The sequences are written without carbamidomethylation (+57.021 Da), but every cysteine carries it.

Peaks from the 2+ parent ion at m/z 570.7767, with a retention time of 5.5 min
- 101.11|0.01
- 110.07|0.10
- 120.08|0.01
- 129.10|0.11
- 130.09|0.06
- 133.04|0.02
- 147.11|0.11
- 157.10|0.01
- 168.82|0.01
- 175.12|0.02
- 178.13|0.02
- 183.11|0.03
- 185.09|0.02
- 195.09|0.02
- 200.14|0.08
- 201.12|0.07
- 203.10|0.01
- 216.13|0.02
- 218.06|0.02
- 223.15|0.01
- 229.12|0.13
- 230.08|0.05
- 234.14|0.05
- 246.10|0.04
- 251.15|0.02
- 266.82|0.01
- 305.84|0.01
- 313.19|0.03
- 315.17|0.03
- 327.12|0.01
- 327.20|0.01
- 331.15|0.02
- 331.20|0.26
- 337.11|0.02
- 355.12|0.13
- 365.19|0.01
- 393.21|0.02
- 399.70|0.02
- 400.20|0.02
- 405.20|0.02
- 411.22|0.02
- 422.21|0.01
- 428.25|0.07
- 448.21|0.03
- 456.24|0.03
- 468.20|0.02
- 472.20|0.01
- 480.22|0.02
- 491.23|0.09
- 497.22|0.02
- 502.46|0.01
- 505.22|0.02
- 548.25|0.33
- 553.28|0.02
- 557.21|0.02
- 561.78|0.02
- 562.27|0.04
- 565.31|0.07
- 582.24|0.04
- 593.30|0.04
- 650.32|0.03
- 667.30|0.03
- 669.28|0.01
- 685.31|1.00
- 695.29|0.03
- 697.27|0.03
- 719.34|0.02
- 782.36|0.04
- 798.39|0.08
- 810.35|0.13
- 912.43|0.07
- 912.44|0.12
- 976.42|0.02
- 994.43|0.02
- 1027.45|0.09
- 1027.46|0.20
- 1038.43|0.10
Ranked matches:
1. LHNGDLCSPK (50%)
2. LHNGDLCPSK (45%)
Neutral mass: 1139.539 Da
Matched peaks, taking the likeliest candidate: 101.11 (imm(K)); 110.07 (imm(H)); 129.10 (y1-H2O); 130.09 (y1-NH3); 133.04 (imm(C(cam))); 147.11 (y1); 223.15 (a2); 251.15 (b2); 313.19 (y3-H2O); 331.20 (y3); 365.19 (b3); 422.21 (b4); 491.23 (y4); 505.22 (y9-H2O++); 561.78 (precursor-H2O++); 562.27 (precursor-NH3++); 650.32 (b6); 719.34 (y6); 782.36 (a7); 810.35 (b7); 976.42 (b9-H2O); 1027.46 (y9)

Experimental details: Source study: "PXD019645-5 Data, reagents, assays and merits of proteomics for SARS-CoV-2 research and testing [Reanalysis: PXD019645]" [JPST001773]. enzyme=trypsin. Instrument | Orbitrap Fusion Lumos.